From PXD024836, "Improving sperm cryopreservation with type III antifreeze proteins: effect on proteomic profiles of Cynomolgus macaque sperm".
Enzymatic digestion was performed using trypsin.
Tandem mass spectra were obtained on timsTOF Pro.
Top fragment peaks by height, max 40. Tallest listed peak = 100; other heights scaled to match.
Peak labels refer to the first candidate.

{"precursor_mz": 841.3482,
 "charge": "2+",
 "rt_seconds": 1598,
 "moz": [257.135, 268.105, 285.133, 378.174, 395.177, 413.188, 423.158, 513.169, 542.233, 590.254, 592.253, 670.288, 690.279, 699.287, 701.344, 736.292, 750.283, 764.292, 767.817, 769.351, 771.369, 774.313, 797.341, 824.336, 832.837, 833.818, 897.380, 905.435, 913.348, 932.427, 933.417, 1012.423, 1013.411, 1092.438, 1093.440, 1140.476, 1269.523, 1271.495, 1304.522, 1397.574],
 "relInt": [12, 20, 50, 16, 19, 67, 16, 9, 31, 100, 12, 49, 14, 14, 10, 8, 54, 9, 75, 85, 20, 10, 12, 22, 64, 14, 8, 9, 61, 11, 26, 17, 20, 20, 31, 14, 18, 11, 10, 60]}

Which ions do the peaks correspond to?
- 257.135: a2
- 285.133: b2
- 378.174: y3
- 395.177: b3-H2O
- 413.188: b3
- 542.233: b4
- 590.254: y5
- 670.288: b5
- 690.279: y11-H2O^2+
- 699.287: y11^2+
- 750.283: y6
- 767.817: y12^2+
- 769.351: b6
- 832.837: prec-NH3^2+
- 913.348: y7
- 932.427: b7
- 1012.423: y8
- 1092.438: b8
- 1140.476: y9
- 1269.523: y10
- 1304.522: b10
- 1397.574: y11

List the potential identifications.
FHQEQVYC[Carbamidomethyl]PDC[Carbamidomethyl]AK
Reliability: 99%

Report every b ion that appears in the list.
b2, b3, b4, b5, b6, b7, b8 and b10.